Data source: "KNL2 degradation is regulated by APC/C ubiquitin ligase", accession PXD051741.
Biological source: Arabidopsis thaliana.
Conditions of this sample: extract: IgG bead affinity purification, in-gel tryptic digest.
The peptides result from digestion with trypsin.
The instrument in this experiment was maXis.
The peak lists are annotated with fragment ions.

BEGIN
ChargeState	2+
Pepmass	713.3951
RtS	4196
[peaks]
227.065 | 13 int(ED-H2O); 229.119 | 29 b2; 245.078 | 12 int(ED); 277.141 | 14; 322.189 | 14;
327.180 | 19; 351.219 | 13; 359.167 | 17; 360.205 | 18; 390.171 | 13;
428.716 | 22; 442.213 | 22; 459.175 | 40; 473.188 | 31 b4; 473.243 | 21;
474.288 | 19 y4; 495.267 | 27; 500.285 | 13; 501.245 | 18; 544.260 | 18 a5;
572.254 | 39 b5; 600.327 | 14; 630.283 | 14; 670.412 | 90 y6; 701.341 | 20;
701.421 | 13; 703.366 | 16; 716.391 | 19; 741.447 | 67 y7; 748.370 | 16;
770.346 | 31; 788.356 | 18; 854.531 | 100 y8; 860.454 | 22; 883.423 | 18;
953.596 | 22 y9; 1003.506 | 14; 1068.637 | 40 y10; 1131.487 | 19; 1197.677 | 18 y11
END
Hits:
#1 DIEDVLAPVLVDK - 99%
Modified residues: none | Formula: C64H108N14O22 | Precursor error: -0.4 ppm | Share of listed intensity explained: 50% | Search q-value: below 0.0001 | Precursor neutral mass: 1424.776 Da